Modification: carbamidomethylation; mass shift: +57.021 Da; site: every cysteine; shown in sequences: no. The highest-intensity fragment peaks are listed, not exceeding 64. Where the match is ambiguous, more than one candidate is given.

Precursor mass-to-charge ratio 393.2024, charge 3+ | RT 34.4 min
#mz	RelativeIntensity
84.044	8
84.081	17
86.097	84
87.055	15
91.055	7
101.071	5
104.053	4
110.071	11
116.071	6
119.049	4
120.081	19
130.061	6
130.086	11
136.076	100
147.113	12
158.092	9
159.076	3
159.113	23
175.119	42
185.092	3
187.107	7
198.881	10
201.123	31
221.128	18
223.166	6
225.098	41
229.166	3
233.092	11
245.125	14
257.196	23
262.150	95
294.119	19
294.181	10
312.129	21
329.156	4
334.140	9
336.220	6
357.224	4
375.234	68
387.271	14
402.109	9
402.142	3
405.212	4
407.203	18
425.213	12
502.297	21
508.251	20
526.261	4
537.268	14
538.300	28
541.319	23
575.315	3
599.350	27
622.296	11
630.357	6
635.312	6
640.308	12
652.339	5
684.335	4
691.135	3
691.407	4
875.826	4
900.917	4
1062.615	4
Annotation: imm. Y at 136.076, y2+ at 262.150, imm. L/I at 86.097, y3+ at 375.234, y1+ at 175.119, b2+ at 225.098, int SI at 201.123, y4+ at 538.300, b3+ at 312.129, b5-H2O+ at 508.251, b3-H2O+ at 294.119, b4-H2O+ at 407.203, imm. N at 87.055, y2-NH3+ at 245.125, y9-NH3++ at 537.268, b4+ at 425.213, b6+ at 640.308, b6-H2O+ at 622.296, imm. H at 110.071, y1-NH3+ at 158.092, y5-NH3+ at 635.312, y5+ at 652.339, b5+ at 526.261, y3-H2O+ at 357.224
Peptide: SHSITNYLSR
Match probability: 99%
Elemental formula: C50H80N16O17
Calculated monoisotopic mass: 1176.5887 Da
Explained intensity: 65%
Cleavages seen: 8 of 9
Protein: HATPase_c domain-containing protein (A0A5K4FAB9)
Neutral mass: 1176.585 Da

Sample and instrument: The sample was taken from Schistosoma mansoni. The peptides result from digestion with trypsin. Measurements were performed with Q Exactive HF as the instrument.